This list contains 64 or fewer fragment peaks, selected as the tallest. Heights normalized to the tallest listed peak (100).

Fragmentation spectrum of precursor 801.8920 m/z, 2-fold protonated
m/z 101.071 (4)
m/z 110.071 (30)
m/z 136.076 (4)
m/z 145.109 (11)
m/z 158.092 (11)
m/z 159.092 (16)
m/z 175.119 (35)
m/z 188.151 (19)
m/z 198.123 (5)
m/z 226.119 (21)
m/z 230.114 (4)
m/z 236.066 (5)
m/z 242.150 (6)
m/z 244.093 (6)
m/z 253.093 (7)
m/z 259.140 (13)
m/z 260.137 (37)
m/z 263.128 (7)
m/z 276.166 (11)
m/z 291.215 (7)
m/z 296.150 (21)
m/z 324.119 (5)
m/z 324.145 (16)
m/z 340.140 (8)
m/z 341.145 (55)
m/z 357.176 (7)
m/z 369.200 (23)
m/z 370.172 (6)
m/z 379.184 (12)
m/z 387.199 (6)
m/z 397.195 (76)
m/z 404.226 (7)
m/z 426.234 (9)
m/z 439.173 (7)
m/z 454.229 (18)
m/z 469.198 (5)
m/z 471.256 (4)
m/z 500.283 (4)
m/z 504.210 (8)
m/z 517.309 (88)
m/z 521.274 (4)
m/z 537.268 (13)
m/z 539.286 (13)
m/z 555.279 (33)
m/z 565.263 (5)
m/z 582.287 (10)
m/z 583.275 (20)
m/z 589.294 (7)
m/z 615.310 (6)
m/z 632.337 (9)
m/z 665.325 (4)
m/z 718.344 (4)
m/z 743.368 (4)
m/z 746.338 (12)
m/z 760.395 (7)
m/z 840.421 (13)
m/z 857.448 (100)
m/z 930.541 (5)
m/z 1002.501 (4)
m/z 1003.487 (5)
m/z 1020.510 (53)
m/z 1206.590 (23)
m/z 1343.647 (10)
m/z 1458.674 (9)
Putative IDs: {"(itraq4)-DHWYPQDLQTR": "99%"}
Modifications: an iTRAQ 4-plex tag on the N-terminus
Explained intensity: 86%
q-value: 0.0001
Specificity: one end was not made by the enzyme
Order taken from the database: none
Assigned peaks:
* 175.12 = y1
* 276.17 = y2
* 404.23 = y3
* 517.31 = y4
* 632.34 = y5
* 760.40 = y6
* 857.45 = y7
* 1020.51 = y8
* 1206.59 = y9
* 1343.65 = y10
* 260.14 = b1
* 397.20 = b2
* 583.28 = b3
* 746.34 = b4
* 158.09 = y1-NH3
* 259.14 = y2-NH3
* 387.20 = y3-NH3
* 500.28 = y4-NH3
* 615.31 = y5-NH3
* 743.37 = y6-NH3
* 840.42 = y7-NH3
* 1002.50 = y8-H2O
* 1003.49 = y8-NH3
* 379.18 = b2-H2O
* 565.26 = b3-H2O
* 369.20 = a2
* 555.28 = a3
* 718.34 = a4
* 198.12 = internal-PQ-CO
* 226.12 = internal-PQ
* 230.11 = internal-QT
* 242.15 = internal-LQ
* 244.09 = internal-QD
* 296.15 = internal-HW-CO
* 324.15 = internal-HW
* 341.15 = internal-PQD
* 357.18 = internal-QDL
* 454.23 = internal-PQDL
* 504.21 = internal-YPQD
* 582.29 = internal-PQDLQ
* 101.07 = imm(Q)
* 110.07 = imm(H)
* 136.08 = imm(Y)
* 159.09 = imm(W)
* 145.11 = tag ion

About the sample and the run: Sample species: Mus musculus. Recorded for this sample: material: sperm; itraq mix: Cmtm4 knockout and wild type. Enzymatic digestion was performed using trypsin. The mass spectrometer used for acquisition was Q Exactive.